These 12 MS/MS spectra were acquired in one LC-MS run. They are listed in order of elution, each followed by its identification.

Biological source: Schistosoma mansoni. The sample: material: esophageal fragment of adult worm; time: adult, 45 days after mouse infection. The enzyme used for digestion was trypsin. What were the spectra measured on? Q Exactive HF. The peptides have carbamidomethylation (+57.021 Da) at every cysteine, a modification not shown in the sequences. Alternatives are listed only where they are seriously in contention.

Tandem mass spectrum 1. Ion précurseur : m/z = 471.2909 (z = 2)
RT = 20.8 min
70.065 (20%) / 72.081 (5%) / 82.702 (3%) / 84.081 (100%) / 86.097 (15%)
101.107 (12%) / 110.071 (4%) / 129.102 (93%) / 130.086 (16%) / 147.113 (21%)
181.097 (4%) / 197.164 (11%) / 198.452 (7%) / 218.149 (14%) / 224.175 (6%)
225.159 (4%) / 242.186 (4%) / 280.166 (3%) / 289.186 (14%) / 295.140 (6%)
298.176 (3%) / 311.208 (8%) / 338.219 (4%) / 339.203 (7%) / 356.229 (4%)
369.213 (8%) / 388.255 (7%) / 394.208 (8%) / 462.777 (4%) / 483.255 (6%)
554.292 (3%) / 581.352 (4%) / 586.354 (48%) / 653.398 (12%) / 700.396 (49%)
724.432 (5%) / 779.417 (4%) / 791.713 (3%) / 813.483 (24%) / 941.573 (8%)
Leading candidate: KLNPTVAAK
Confidence: confident, 99%
Backbone bonds with an ion: 7 of 8
Interpreted peaks: 147.113 (y1), 218.149 (y2), 289.186 (y3), 388.255 (y4), 586.354 (y6), 700.396 (y7), 813.483 (y8), 242.186 (b2), 356.229 (b3), 653.398 (b6), 724.432 (b7), 129.102 (y1-H2O), 130.086 (y1-NH3), 224.175 (b2-H2O), 225.159 (b2-NH3), 338.219 (b3-H2O), 339.203 (b3-NH3), 101.107 (a1), 462.777 (precursor-NH3(2+)), 941.573 (precursor), 280.166 (int. PTV-H2O), 298.176 (int. PTV), 369.213 (int. PTVA), 70.065 (imm(P)), 72.081 (imm(V)), 84.081 (imm(K-NH3)), 86.097 (imm(L/I))

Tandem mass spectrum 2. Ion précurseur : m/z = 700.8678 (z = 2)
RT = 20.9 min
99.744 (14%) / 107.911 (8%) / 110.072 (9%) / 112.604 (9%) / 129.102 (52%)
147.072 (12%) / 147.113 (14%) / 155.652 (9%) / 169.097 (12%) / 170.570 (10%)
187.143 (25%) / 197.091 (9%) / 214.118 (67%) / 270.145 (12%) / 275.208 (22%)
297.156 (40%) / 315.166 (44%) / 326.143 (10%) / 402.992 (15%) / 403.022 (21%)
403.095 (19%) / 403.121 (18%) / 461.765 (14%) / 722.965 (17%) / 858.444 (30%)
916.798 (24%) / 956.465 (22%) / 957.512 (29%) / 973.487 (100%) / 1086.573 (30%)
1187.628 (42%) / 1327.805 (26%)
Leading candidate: VNTLNCPNNVKK
Confidence: fairly confident, 90%
Backbone bonds with an ion: 5 of 11
Source protein: Putative 60s ribosomal protein L23a (G4V6P4)
Location: 165-176
Interpreted peaks: 147.113 (y1), 275.208 (y2), 973.487 (y8), 1086.573 (y9), 1187.628 (y10), 214.118 (b2), 315.166 (b3), 129.102 (y1-H2O), 956.465 (y8-NH3), 197.091 (b2-NH3), 297.156 (b3-H2O), 326.143 (int. PNN)

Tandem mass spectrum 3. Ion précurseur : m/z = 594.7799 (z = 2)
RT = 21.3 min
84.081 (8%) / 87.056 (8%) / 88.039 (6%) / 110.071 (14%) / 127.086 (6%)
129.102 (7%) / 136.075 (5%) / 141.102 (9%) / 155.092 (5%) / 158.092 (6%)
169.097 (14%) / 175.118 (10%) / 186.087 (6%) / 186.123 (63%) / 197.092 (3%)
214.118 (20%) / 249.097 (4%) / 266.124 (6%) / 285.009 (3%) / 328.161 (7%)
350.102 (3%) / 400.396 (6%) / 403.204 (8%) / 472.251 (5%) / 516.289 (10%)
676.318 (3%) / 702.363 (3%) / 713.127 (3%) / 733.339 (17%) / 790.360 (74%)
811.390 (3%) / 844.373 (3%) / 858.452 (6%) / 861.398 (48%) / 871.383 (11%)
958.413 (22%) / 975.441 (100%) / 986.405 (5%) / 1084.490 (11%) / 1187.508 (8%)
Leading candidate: NVNAGGCINNR
Confidence: confident, 99%
Backbone bonds with an ion: 8 of 10
Interpreted peaks: 175.118 (y1), 403.204 (y3), 516.289 (y4), 676.318 (y5), 733.339 (y6), 790.360 (y7), 861.398 (y8), 975.441 (y9), 214.118 (b2), 328.161 (b3), 158.092 (y1-NH3), 844.373 (y8-NH3), 958.413 (y9-NH3), 197.092 (b2-NH3), 87.056 (a1), 186.123 (a2), 186.087 (int. NA)

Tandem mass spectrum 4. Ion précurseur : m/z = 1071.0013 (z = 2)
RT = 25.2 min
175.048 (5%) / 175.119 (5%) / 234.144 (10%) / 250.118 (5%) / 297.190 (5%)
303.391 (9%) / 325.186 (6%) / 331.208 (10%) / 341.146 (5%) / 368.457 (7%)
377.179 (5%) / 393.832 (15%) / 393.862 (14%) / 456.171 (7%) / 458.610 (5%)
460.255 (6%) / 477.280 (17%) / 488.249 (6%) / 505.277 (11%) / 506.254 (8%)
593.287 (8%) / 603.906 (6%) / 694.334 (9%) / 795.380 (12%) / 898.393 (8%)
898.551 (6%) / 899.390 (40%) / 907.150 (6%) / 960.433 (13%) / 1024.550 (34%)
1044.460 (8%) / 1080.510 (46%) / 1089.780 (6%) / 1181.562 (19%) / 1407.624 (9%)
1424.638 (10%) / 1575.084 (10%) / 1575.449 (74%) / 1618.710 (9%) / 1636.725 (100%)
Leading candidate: KVNYPDQDTPTSTTSGSQSK
Confidence: fairly confident, 90%
Backbone bonds with an ion: 9 of 19
Source protein: dolichyl-diphosphooligosaccharide--protein glycotransferase (G4LZ93)
Location: 469-488
Interpreted peaks: 234.144 (y2), 506.254 (y5), 593.287 (y6), 694.334 (y7), 795.380 (y8), 1080.510 (y11), 1181.562 (y12), 1424.638 (y14), 1636.725 (y16), 505.277 (b4), 960.433 (b8), 1407.624 (y14-NH3), 325.186 (b3-NH3), 488.249 (b4-NH3), 1044.460 (b9-NH3), 1618.710 (b15-NH3), 477.280 (a4), 341.146 (int. PDQ), 377.179 (int. VNY), 456.171 (int. PDQD)

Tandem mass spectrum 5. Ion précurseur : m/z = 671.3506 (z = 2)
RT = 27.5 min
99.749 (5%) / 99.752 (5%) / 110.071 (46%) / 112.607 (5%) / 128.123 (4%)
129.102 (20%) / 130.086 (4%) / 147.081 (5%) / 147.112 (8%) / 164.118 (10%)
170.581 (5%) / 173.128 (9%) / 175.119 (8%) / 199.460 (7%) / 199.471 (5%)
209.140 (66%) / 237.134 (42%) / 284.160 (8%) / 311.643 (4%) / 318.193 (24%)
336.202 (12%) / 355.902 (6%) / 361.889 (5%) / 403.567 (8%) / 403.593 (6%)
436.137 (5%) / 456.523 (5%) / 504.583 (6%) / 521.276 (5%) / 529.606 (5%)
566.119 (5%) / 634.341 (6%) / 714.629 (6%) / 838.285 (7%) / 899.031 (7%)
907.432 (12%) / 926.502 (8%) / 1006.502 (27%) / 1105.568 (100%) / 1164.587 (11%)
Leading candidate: HVVVGSESSEALK
Confidence: fairly confident, 90%
Backbone bonds with an ion: 5 of 12
Source protein: Transport and Golgi organization protein 1 (A0A3Q0KDP6)
Location: 1192-1204
Interpreted peaks: 147.112 (y1), 634.341 (y6), 907.432 (y9), 1006.502 (y10), 1105.568 (y11), 237.134 (b2), 336.202 (b3), 129.102 (y1-H2O), 130.086 (y1-NH3), 318.193 (b3-H2O), 209.140 (a2), 110.071 (imm(H))

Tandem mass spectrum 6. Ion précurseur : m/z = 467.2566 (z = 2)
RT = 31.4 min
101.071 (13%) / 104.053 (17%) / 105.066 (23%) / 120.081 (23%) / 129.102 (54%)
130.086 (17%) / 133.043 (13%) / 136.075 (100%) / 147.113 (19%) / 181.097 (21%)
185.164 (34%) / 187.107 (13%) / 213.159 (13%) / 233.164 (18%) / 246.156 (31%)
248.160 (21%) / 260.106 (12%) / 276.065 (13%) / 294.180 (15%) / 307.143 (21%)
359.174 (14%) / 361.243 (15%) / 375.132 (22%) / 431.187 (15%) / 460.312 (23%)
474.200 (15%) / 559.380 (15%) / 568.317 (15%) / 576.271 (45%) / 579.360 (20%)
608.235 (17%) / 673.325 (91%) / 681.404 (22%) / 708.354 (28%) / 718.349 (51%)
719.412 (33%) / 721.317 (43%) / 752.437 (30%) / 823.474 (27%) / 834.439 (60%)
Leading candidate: VDCVVITK
Confidence: confident, 99%
Backbone bonds with an ion: 7 of 7
Interpreted peaks: 147.113 (y1), 248.160 (y2), 361.243 (y3), 460.312 (y4), 559.380 (y5), 719.412 (y6), 834.439 (y7), 375.132 (b3), 474.200 (b4), 129.102 (y1-H2O), 130.086 (y1-NH3), 187.107 (a2), 359.174 (int. CVV), 133.043 (imm(C(cam)))

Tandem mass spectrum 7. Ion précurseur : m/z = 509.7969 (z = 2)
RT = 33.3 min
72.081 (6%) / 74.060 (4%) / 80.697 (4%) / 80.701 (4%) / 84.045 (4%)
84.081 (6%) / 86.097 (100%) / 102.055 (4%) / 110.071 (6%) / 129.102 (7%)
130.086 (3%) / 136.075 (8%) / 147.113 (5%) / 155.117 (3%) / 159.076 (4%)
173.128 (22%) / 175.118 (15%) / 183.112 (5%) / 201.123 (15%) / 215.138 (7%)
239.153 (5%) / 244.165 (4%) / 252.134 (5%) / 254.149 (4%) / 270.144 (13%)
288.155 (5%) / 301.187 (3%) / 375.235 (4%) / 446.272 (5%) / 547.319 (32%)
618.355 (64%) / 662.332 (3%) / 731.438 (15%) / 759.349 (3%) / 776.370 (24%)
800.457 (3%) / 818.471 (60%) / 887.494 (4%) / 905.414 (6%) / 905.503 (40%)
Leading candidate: ISSLATATVR
Confidence: confident, 99%
Backbone bonds with an ion: 8 of 9
Interpreted peaks: 175.118 (y1), 375.235 (y3), 446.272 (y4), 547.319 (y5), 618.355 (y6), 731.438 (y7), 818.471 (y8), 905.503 (y9), 201.123 (b2), 288.155 (b3), 800.457 (y8-H2O), 887.494 (y9-H2O), 183.112 (b2-H2O), 270.144 (b3-H2O), 173.128 (a2), 72.081 (imm(V)), 74.060 (imm(T)), 86.097 (imm(L/I))

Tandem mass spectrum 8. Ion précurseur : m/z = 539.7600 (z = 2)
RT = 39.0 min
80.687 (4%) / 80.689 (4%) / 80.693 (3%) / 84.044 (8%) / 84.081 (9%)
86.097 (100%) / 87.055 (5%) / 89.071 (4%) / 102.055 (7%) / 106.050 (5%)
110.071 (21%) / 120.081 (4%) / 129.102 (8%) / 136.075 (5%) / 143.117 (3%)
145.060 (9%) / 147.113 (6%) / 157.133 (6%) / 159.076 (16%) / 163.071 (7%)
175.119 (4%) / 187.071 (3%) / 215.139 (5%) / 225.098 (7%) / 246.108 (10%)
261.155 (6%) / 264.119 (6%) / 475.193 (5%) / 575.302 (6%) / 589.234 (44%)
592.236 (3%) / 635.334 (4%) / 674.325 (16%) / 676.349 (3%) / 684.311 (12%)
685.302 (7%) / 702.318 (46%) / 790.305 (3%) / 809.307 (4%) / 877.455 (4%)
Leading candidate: HSSYNIITGS
Confidence: confident, 99%
Backbone bonds with an ion: 7 of 9
Source protein: CLASP_N domain-containing protein (A0A3Q0KPP7)
Location: 435-444
Interpreted peaks: 106.050 (y1), 163.071 (y2), 264.119 (y3), 225.098 (b2), 475.193 (b4), 589.234 (b5), 702.318 (b6), 145.060 (y2-H2O), 246.108 (y3-H2O), 684.311 (b6-H2O), 674.325 (a6), 159.076 (int. TG), 215.139 (int. IT), 86.097 (imm(L/I)), 87.055 (imm(N)), 110.071 (imm(H)), 136.075 (imm(Y))

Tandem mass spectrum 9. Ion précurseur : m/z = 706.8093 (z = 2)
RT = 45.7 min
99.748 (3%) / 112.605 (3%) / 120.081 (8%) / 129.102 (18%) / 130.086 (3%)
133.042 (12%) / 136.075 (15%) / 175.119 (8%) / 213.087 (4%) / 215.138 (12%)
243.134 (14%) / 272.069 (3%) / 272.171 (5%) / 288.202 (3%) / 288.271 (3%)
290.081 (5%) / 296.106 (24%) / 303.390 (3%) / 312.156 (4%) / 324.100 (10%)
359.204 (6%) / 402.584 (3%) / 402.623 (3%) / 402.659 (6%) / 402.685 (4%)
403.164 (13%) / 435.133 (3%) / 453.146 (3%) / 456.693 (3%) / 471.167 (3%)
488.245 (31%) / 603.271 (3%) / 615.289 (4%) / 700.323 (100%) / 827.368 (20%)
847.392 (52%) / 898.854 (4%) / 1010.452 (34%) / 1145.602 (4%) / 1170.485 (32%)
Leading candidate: IECYFPDESPR
Confidence: confident, 99%
Backbone bonds with an ion: 9 of 10
Interpreted peaks: 175.119 (y1), 272.171 (y2), 359.204 (y3), 488.245 (y4), 603.271 (y5), 700.323 (y6), 847.392 (y7), 1010.452 (y8), 1170.485 (y9), 243.134 (b2), 403.164 (b3), 215.138 (a2), 213.087 (int. PD), 272.069 (int. EC-H2O), 290.081 (int. EC), 296.106 (int. CY-CO), 324.100 (int. CY), 471.167 (int. CYF), 120.081 (imm(F)), 133.042 (imm(C(cam))), 136.075 (imm(Y))

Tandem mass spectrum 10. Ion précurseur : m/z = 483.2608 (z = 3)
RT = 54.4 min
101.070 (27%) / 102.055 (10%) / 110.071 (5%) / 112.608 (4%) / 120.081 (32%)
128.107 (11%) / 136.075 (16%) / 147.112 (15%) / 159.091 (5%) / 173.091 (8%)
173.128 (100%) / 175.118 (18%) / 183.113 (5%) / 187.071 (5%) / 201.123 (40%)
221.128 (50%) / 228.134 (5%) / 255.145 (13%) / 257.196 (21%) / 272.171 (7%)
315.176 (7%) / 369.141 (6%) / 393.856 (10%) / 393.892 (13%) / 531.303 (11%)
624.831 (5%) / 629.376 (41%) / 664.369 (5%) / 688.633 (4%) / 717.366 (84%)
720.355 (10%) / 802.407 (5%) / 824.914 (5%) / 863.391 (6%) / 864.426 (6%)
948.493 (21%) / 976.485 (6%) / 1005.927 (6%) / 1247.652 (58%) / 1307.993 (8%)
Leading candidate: TVGEEFRPFIPR
Confidence: fairly confident, 90%
Backbone bonds with an ion: 5 of 11
Source protein: Protein RER1 (G4VBM7)
Location: 101-112
Interpreted peaks: 175.118 (y1), 272.171 (y2), 629.376 (y5), 531.303 (y8(2+)), 1247.652 (y10), 201.123 (b2), 255.145 (y2-NH3), 183.113 (b2-H2O), 173.128 (a2), 187.071 (int. GE), 102.055 (imm(E)), 120.081 (imm(F))

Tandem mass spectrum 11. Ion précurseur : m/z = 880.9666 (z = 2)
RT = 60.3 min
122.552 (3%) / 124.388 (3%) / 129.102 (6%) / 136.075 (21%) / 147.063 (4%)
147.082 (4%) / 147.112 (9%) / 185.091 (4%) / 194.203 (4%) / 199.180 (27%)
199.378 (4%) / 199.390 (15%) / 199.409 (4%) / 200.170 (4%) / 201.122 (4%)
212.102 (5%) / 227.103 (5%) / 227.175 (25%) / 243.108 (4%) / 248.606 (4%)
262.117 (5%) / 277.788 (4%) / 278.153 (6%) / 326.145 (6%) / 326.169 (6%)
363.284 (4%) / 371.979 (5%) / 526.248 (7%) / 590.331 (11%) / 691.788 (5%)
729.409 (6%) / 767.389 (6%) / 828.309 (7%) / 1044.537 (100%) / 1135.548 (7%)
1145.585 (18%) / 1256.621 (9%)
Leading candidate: IIFNQTPEVEAQIMK
Confidence: fairly confident, 90%
Backbone bonds with an ion: 6 of 14
Interpreted peaks: 147.112 (y1), 278.153 (y2), 590.331 (y5), 1044.537 (y9), 1145.585 (y10), 227.175 (b2), 129.102 (y1-H2O), 1256.621 (y11-NH3), 199.180 (a2), 227.103 (int. PE), 243.108 (int. NQ), 262.117 (int. FN), 326.169 (int. PEV), 526.248 (int. PEVEA)

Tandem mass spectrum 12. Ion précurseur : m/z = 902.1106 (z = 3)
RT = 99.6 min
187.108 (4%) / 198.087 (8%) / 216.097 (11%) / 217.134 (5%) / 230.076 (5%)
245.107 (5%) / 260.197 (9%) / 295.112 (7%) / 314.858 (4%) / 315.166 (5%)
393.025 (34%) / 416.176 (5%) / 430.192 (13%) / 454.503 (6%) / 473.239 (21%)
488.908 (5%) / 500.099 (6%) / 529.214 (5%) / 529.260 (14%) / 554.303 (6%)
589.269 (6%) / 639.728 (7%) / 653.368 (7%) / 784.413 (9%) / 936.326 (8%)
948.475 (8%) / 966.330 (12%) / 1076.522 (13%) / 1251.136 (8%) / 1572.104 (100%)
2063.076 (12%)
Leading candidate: NTVDVVSVNDPFIDLEYMVYMIK
Confidence: fairly confident, 90%
Backbone bonds with an ion: 9 of 22
Interpreted peaks: 260.197 (y2), 554.303 (y4), 653.368 (y5), 784.413 (y6), 1076.522 (y8), 216.097 (b2), 315.166 (b3), 430.192 (b4), 529.260 (b5), 198.087 (b2-H2O), 416.176 (int. SVND), 473.239 (int. DPFI)